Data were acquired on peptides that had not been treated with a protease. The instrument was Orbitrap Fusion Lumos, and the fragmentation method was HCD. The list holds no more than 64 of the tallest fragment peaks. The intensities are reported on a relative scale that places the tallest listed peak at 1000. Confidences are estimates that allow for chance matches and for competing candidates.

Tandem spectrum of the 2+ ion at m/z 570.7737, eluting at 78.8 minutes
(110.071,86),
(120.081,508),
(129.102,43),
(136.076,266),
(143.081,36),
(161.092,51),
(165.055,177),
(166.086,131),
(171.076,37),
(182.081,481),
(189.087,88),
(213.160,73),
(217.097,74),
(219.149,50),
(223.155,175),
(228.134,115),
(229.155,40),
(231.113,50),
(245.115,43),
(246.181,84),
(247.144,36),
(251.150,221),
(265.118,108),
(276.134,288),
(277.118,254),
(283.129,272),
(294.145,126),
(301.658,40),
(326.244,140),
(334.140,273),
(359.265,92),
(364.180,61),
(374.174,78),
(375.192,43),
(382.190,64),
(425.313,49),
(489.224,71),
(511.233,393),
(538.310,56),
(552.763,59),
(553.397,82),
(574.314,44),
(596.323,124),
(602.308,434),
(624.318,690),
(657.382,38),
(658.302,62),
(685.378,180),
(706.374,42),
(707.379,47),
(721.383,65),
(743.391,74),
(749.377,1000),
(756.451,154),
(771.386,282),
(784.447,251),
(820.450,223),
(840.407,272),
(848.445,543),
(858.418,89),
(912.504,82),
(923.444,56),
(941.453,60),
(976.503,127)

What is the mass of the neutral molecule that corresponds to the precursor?
A neutral mass of 1139.533 Da follows from (m/z − 1.00728) × 2.

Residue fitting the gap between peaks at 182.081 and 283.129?
The gap amounts to 101.048; the matching residue is threonine (T) at residue mass 101.048.

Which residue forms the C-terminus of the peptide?
Tyrosine [Y].

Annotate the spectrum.
mz,ion
182.081,y1 +Y
283.129,y2 +T
251.150,b2 +HI
382.190,b3 +M
511.233,b4 +E
624.318,b5 +I
771.386,b6 +F
858.418,b7 +S
265.118,y2-18
364.180,b3-18
840.407,b7-18
941.453,b8-18
223.155,a2
596.323,a5
743.391,a6
374.174,int IME
110.071,Imm-H
120.081,Imm-F
136.076,Imm-Y

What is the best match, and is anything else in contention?
HIMEIFSTY (99%)
Apparently also in the isolation window: RM[+15.9949]NALFVQF [z=2] - y1 166.086, y2 294.145, b4 489.224, b5 602.308, b6 749.377, b7 848.445, b8 976.503